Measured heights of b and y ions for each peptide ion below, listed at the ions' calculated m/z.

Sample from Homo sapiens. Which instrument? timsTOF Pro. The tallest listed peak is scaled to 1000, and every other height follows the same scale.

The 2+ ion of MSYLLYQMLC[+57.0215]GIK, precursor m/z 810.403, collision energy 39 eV
1125.579|1000 [y9]
849.432|989 [y7]
1238.664|921 [y10]
721.374|865 [y6]
1012.495|787 [y8]
495.227|708 [b4]
590.333|663 [y5]
1030.474|607 [b8]
608.311|562 [b5]

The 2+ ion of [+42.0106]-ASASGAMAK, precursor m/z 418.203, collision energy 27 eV
564.281|1000 [y6]
349.190|606 [y3]
722.350|571 [y8]
218.150|425 [y2]
477.249|335 [y5]
359.156|323 [b4]
635.318|224 [y7]
420.228|185 [y4]

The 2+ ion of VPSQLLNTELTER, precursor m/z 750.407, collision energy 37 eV
975.511|1000 [y8]
862.427|871 [y7]
518.293|666 [y4]
647.336|572 [y5]
412.219|536 [b4]
1303.685|511 [y11]
1088.595|453 [y9]
525.303|399 [b5]
284.160|367 [b3]
1216.653|342 [y10]
1095.604|309 [b10]
1325.695|306 [b12]
752.430|234 [b7]
748.384|201 [y6]
638.387|169 [b6]
1400.738|151 [y12]
982.520|83 [b9]